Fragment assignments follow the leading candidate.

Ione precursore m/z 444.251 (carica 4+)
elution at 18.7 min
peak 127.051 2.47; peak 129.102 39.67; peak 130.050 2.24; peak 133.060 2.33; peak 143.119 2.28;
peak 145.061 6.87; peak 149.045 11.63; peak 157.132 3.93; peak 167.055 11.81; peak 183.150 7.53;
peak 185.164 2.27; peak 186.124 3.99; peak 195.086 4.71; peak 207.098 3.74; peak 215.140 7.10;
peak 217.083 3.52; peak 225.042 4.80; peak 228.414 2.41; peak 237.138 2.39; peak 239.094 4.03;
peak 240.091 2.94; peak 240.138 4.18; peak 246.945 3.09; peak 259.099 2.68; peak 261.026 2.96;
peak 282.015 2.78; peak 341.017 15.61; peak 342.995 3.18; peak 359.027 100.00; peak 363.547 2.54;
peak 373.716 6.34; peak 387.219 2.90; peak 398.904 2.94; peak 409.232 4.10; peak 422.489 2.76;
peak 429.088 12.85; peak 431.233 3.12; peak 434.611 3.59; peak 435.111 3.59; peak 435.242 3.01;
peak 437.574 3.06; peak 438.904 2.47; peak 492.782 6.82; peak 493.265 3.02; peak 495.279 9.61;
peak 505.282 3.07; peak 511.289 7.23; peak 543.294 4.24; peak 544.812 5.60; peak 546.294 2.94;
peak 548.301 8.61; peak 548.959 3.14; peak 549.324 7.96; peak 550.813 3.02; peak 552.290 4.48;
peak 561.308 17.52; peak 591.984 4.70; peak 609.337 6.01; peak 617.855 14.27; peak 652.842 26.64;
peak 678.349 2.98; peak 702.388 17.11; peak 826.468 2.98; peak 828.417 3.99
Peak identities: a2 215.140, y2-NH3 217.083, y9^3 363.547, y6^2 373.716, y7^2 431.233, y8^2 495.279, y13^3 511.289, y9^2 544.812, y10^2 609.337, y11^2 652.842, y12^2 702.388, b14-NH3^2 826.468
Putative peptide: LEKVSEVKDTVRRQS
Match probability: 0.99
Close rivals: -
Modifications: none
Molecular formula: C74H132N24O26
Theoretical neutral mass: 1772.9745 Da
Explained intensity: 20%
Protein: FH1/FH2 domain-containing protein 1 (FHOD1, Q9Y613)
Protein positions: 844-858
Residues the ladder does not order: L1-E2, T10-S15

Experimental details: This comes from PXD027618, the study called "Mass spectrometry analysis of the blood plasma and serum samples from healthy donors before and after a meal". The sample is from Homo sapiens. Healthy donors gave serum before a meal and 3, 5, 7 and 9 h after a meal to follow how microbiota-derived (non-human) peptides in the bloodstream change over time after food intake. Serum peptidomes were searched against a combined human and human-microbiota protein database. Sample details: material: blood serum; clinical group: healthy; extract: endogenous peptides (below 10 kDa ultrafiltrate, C18 desalted). Was there a digestion step? No, the peptides were measured without protease treatment. MS instrument: Q Exactive HF.